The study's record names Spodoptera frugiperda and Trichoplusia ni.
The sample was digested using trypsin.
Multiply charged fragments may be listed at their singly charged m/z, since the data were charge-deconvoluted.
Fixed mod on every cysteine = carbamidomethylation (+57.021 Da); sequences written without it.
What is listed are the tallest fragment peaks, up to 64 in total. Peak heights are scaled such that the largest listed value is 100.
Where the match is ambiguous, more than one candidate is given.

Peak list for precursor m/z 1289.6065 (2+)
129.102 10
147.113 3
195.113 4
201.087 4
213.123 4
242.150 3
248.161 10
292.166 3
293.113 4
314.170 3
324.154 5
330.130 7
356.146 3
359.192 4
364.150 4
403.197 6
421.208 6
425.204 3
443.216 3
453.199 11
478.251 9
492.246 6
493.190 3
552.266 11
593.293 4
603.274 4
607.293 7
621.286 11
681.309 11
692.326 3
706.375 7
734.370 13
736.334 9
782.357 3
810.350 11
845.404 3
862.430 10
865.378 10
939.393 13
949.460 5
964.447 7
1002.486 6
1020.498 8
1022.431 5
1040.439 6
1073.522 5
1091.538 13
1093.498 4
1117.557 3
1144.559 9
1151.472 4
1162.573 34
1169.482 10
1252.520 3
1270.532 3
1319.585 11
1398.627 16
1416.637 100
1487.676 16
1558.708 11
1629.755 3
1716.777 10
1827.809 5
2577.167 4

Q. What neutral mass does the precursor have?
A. With 1.00728 as the proton mass, (m/z − 1.00728) × 2 = 2577.198 Da.

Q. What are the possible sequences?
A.
1. KYEAELQSAAAPPEEVEEETETK	confident

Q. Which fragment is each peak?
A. 129.102 (y_1-H2O); 147.113 (y_1); 195.113 (internal PP); 201.087 (internal EA); 242.150 (internal LQ); 248.161 (y_2); 292.166 (b_2); 293.113 (internal YE); 314.170 (internal AEL); 324.154 (internal PPE); 330.130 (internal EAE); 356.146 (internal PEE); 359.192 (y_3-H2O); 364.150 (internal YEA); 403.197 (b_3-H2O); 421.208 (b_3); 443.216 (internal EAEL); 453.199 (internal PPEE); 478.251 (y_4); 492.246 (b_4); 493.190 (internal YEAE); 552.266 (internal PPEEV); 593.293 (a_5); 603.274 (b_5-H2O); 607.293 (y_5); 621.286 (b_5); 681.309 (internal PPEEVE); 706.375 (a_6); 734.370 (b_6); 736.334 (y_6); 845.404 (b_7-NH3); 862.430 (b_7); 865.378 (y_7); 949.460 (b_8); 964.447 (y_8); 1002.486 (b_9-H2O); 1020.498 (b_9); 1073.522 (b_10-H2O); 1091.538 (b_10); 1093.498 (y_9); 1144.559 (b_11-H2O); 1162.573 (b_11); 1319.585 (y_11); 1398.627 (y_12-H2O); 1416.637 (y_12); 1487.676 (y_13); 1558.708 (y_14); 1629.755 (y_15); 1716.777 (y_16); 1827.809 (y_17-NH3)

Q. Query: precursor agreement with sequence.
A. Against the calculated m/z of 1289.6058, the error is +0.6 ppm.

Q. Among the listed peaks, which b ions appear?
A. b2, b3, b4, b5, b6, b7, b8, b9, b10 and b11.

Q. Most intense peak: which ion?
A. You are looking at y_12 at m/z 1416.637, which corresponds to the last 12 residues (PPEEVEEETETK), charge 1+.